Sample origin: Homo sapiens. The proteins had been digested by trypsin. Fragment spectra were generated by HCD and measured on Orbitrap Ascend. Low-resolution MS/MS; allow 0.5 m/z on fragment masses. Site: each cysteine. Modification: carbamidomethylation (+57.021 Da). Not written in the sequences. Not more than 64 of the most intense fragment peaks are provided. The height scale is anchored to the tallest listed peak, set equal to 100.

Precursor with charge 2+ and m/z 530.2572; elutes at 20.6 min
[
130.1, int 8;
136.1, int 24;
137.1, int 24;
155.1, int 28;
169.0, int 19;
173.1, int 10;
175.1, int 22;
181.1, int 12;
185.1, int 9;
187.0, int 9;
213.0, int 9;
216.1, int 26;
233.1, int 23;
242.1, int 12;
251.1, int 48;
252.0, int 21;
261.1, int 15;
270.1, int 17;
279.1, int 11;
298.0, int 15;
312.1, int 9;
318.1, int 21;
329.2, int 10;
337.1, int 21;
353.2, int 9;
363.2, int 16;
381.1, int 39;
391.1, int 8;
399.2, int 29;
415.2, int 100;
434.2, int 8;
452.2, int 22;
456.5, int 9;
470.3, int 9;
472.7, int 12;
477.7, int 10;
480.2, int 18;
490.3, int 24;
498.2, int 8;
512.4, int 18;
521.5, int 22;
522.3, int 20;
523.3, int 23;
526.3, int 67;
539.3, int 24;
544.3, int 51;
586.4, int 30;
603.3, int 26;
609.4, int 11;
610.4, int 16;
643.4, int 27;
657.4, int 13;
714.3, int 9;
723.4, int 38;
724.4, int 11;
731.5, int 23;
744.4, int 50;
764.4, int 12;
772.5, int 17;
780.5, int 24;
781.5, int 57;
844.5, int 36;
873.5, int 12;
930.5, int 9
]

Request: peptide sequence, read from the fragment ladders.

The precursor appears at m/z 530.2572 with charge 2+; its neutral mass is 1058.500 Da.

y series, read from the C-terminus, starting from water plus a proton (19.018):
y 155.1: +136.1 = an unassigned stretch
y 318.1: +163.0 = Y
y 415.2: +97.1 = P
y 544.3: +129.1 = E
y 643.4: +99.1 = V
y 744.4: +101.0 = T
y 873.5: +129.1 = E
y 930.5: +57.0 = G
Last y ion to whole peptide (MH+): 129.0 = E

So far the sequence reads EGETVEPY[136.1], with masses in place of the unread parts.

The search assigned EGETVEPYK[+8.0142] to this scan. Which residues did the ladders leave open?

K[+8.0142] accounts for the 136.1 gap (calc. 136.109).
The peptide's calculated mass is 1058.501 Da.

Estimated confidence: almost certain, 99%
Interpreted peaks:
ion	m/z
y1	155.1
y2	318.1
y3	415.2
y4	544.3
y5	643.4
y6	744.4
y7	873.5
y8	930.5
b2	187.0
b2-H2O	169.0
b3-H2O	298.0
b4-H2O	399.2
b5-H2O	498.2
precursor-H2O^2	521.5
immonium Y	136.1